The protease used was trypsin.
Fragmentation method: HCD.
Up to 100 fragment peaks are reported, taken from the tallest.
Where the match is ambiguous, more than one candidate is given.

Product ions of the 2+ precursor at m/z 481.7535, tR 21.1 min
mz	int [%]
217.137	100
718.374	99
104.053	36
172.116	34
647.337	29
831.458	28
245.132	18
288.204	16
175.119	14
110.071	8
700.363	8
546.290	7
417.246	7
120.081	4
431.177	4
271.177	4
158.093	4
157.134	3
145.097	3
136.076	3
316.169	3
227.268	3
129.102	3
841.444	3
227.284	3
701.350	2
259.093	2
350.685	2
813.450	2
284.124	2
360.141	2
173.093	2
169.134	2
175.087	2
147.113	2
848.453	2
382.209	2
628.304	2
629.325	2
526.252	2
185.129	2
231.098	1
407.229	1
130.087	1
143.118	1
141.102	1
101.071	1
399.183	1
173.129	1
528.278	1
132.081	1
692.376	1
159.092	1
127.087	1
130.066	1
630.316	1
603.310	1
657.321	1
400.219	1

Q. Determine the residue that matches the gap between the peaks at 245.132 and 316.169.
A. The gap amounts to 71.037; the matching residue is alanine (A) at residue mass 71.037.

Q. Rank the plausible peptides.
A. MLATEELR, probability 0.99

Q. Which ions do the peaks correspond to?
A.
- M immonium, 104.053
- internal AT-CO, 145.097
- internal LA-CO, 157.134
- y1-NH3, 158.093
- internal AT, 173.093
- y1, 175.119
- internal LA, 185.129
- a2, 217.137
- internal TE, 231.098
- b2, 245.132
- internal EE, 259.093
- y2-NH3, 271.177
- y2, 288.204
- b3, 316.169
- y6-H2O(2+), 350.685
- internal TEE, 360.141
- y3-NH3, 400.219
- y7-H2O(2+), 407.229
- y3, 417.246
- internal ATEE, 431.177
- y4-H2O, 528.278
- y4, 546.290
- y5-H2O, 629.325
- y5-NH3, 630.316
- y5, 647.337
- y6-H2O, 700.363
- y6-NH3, 701.350
- y6, 718.374
- y7-H2O, 813.450
- y7, 831.458

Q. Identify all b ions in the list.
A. b2 and b3.

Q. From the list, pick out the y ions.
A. y1, y2, y3, y4, y5, y6 and y7.